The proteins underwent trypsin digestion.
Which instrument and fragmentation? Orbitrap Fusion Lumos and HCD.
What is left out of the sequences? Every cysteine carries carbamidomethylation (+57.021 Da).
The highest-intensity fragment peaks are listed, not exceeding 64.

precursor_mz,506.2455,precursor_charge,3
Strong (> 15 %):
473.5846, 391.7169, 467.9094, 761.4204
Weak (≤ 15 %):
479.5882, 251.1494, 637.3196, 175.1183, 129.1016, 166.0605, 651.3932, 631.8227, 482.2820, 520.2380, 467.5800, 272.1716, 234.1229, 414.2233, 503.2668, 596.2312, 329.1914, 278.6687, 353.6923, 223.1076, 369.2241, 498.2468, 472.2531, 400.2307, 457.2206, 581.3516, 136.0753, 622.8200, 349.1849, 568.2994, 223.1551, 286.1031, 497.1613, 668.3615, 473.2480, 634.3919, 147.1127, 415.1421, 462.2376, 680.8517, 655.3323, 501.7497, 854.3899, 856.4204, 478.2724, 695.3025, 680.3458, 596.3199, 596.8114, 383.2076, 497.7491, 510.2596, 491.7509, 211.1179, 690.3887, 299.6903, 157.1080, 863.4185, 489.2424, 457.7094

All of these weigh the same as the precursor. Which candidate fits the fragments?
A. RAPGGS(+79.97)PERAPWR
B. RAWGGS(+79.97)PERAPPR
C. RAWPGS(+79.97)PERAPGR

Candidate C: RAWPGS(+79.97)PERAPGR.

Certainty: very strong, 99%
Interpreted peaks:
y1-H2O 157.1080
y1 175.1183
b2-NH3 211.1179
y5 2+ 278.6687
y3 329.1914
y4-NH3 383.2076
y7 2+ 391.7169
y4 400.2307
b3 414.2233
precursor-H3PO4 3+ 473.5846
y10-H3PO4 2+ 503.2668
b9-H3PO4 2+ 510.2596
b5 568.2994
b12-H3PO4 2+ 622.8200
y12-H3PO4 2+ 631.8227
b6-H3PO4 637.3196
b8-H3PO4 863.4185